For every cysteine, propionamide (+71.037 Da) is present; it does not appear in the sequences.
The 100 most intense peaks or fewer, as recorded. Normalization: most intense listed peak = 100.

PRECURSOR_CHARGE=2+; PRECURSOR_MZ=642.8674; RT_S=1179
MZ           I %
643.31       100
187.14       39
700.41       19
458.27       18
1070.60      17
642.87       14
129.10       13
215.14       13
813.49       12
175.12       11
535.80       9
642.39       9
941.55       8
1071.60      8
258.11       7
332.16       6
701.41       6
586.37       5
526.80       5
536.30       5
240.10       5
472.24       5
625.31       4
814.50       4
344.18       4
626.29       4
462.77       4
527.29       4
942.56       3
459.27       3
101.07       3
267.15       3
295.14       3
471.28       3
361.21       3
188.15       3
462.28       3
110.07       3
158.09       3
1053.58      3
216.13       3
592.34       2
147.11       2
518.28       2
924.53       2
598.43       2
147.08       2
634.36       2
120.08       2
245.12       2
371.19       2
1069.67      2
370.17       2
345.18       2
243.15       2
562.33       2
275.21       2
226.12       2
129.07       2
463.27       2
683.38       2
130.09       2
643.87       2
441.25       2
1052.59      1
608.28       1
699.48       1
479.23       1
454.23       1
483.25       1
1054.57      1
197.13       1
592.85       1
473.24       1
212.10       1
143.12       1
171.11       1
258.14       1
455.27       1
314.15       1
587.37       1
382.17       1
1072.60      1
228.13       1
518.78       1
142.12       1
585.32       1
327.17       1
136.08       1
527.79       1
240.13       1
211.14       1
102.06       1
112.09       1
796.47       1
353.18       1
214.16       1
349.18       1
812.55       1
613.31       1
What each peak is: 101.07 imm Q; 102.06 imm E; 112.09 imm R-NH3; 158.09 y1-NH3; 175.12 y1; 187.14 a2; 188.15 a2 isotope; 197.13 b2-H2O; 215.14 b2; 228.13 int(IN); 240.10 int(EQ-H2O); 243.15 int(NK); 258.11 int(EQ); 344.18 b3; 353.18 int(LEQ-H2O); 371.19 int(LEQ); 441.25 y4-NH3; 454.23 b4-H2O; 458.27 y4; 459.27 y4 isotope; 462.28 y8-H2O++; 471.28 y8++; 472.24 b4; 473.24 b4 isotope; 526.80 y9-H2O++; 527.29 y9-H2O++ isotope; 527.79 y9-H2O++ 2nd isotope; 535.80 y9++; 536.30 y9++ isotope; 585.32 b5; 586.37 y5; 587.37 y5 isotope; 592.34 y10++; 592.85 y10++ isotope; 642.87 precursor++; 683.38 y6-NH3; 700.41 y6; 701.41 y6 isotope; 796.47 y7-NH3; 813.49 y7; 814.50 y7 isotope; 941.55 y8; 942.56 y8 isotope; 1052.59 y9-H2O; 1053.58 y9-NH3; 1054.57 y9-NH3 isotope; 1070.60 y9; 1071.60 y9 isotope; 1072.60 y9 2nd isotope
First choice: TLEQINKPSVR
Confidence in the match: 50%
Other candidates: TIEQINKPSVR, probability 50%
The I/L forms fit the peaks equally well.

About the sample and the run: Proteins were cut into peptides with trypsin. Instrument = Q Exactive.